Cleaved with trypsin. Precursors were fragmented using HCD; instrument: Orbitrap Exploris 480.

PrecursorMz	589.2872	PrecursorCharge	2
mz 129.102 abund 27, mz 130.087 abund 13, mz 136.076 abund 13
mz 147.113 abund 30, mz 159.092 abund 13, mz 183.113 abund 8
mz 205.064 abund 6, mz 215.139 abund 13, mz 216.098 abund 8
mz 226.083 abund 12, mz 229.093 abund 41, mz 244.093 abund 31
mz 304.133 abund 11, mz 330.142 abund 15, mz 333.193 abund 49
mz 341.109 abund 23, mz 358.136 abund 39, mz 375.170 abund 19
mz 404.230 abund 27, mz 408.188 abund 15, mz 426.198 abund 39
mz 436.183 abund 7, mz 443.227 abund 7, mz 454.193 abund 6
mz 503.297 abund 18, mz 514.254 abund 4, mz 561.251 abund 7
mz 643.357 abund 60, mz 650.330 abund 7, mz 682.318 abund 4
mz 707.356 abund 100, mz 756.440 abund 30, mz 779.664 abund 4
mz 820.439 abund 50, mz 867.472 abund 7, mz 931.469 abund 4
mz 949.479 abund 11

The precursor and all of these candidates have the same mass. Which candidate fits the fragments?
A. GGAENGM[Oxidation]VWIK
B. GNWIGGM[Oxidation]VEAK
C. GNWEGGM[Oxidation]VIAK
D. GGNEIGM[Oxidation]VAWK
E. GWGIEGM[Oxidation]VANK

D: GGNEIGM[Oxidation]VAWK.

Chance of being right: 99%
Matched peaks: 147.113 [y1] | 333.193 [y2] | 404.230 [y3] | 503.297 [y4] | 650.330 [y5] | 707.356 [y6] | 820.439 [y7] | 949.479 [y8] | 229.093 [b3] | 358.136 [b4] | 129.102 [y1-H2O] | 130.087 [y1-NH3] | 643.357 [y6-CH4SO] | 756.440 [y7-CH4SO] | 931.469 [y8-H2O] | 341.109 [b4-NH3] | 454.193 [b5-NH3] | 330.142 [a4] | 205.064 [internal GM[Oxidation]] | 216.098 [internal NE-CO] | 226.083 [internal NE-H2O] | 244.093 [internal NE] | 304.133 [internal GM[Oxidation]V] | 375.170 [internal GM[Oxidation]VA] | 159.092 [immonium W]